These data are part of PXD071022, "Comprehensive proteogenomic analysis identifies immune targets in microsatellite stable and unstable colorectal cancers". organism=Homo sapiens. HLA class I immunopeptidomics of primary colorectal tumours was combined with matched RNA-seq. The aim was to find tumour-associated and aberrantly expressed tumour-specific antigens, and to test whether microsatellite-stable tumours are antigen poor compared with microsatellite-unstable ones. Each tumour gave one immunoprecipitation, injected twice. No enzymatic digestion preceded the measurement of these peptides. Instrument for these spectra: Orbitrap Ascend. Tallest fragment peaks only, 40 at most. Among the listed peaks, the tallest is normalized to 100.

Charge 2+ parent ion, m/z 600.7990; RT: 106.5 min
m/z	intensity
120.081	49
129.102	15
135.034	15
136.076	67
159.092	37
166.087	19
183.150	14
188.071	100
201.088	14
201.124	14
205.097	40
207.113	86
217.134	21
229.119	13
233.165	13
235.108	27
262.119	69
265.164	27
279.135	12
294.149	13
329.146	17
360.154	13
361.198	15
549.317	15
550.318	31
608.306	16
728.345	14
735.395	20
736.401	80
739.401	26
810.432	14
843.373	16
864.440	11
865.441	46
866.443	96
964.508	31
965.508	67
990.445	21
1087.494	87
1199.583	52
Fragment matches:
imm W	159.092
y1	205.097
y2	262.119
b3	329.146
b6-H2O	608.306
b7	739.401
b8	810.432
Sequence: QEAPLSLAEGW (99%)
Mods: none
Calculated mass: 1199.5823 Da
Precursor error: +1.0 ppm
Intensity explained: 16%
Bonds covered: 5 of 10
Taxon: Homo sapiens